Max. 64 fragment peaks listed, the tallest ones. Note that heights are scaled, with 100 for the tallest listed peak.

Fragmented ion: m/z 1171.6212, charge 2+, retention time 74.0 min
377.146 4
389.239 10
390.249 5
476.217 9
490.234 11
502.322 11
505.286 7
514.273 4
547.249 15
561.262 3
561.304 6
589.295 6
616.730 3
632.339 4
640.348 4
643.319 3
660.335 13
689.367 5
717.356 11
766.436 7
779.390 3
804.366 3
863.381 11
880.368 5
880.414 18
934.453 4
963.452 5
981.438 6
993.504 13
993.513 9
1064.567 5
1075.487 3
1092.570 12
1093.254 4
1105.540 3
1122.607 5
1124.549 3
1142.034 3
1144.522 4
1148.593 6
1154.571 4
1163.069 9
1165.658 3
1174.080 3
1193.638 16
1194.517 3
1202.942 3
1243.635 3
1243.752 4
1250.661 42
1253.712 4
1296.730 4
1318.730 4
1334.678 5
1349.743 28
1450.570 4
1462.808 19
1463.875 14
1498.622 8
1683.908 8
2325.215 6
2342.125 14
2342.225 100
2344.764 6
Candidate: INFDVAGYIVGANIETYLLEK
Probability correct: 99%
Chemical formula: C109H168N24O33
Calculated mass: 2341.2206 Da
Precursor error: +3.1 ppm
Bonds covered: 13 of 20
Protein: Myosin-14 (MYH14, Q7Z406)
Location: 268-288
Taxon: Homo sapiens
Observed mass: 2341.228 Da
Peak annotations:
389.239,y3
502.322,y4
766.436,y6
1122.607,y9
1193.638,y10
1250.661,y11
1349.743,y12
1462.808,y13
490.234,b4
589.295,b5
660.335,b6
717.356,b7
880.414,b8
993.504,b9
1092.570,b10
1334.678,b13
643.319,b6-NH3
863.381,b8-NH3
561.304,a5
632.339,a6
2342.225,prec
377.146,int(NFD)

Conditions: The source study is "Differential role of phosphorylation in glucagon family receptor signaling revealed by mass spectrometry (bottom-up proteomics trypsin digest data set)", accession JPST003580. In terms of species, the sample is from Homo sapiens. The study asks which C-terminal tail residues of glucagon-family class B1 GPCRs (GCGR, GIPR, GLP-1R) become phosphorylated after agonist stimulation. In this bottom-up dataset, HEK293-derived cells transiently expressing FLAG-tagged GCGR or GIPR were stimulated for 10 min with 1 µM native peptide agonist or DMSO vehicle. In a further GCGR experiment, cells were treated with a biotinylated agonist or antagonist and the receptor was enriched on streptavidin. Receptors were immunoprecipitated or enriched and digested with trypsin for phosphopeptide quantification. Sample details: strain: FreeStyle 293-F; material: cells; treatment: vehicle (DMSO); time: 10 min. Digestion protease: trypsin.